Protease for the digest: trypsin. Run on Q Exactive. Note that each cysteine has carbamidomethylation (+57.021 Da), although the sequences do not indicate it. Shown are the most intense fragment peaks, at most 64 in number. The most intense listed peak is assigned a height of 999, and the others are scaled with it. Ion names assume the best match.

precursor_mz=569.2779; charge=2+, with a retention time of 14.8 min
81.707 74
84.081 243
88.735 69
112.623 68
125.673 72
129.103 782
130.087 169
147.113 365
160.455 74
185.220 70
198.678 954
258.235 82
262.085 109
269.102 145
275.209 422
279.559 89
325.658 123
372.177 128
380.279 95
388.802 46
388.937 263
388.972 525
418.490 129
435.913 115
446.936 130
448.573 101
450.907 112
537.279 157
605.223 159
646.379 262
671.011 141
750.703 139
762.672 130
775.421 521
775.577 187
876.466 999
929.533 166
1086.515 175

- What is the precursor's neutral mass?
  Taking the proton mass 1.00728 off the m/z and then multiplying by 2 gives 1136.541 Da.

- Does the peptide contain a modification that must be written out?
  Yes. What should be reported: oxidation on M3.

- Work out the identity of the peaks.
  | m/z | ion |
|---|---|
| 84.081 | imm(K-NH3) |
| 129.103 | y1-H2O |
| 130.087 | y1-NH3 |
| 147.113 | y1 |
| 262.085 | b3 |
| 275.209 | y2 |
| 372.177 | internal-EEI |
| 537.279 | p-CH4SO++ |
| 646.379 | y5 |
| 775.421 | y6 |
| 876.466 | y7 |

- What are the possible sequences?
  1) GGM(ox)TEEEIKK, firm, 99%

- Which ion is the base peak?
  m/z 876.466 represents y7, namely the last 7 residues (TEEEIKK), charge 1+.

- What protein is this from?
  Lipoprotein (TPHV1_20209, A0A0B7GVU3, Treponema phagedenis), residues 168 to 177; it is shared, with other genes numbering 1.

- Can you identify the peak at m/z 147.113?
  m/z 147.113 = y1; the last residue (K), charge 1+.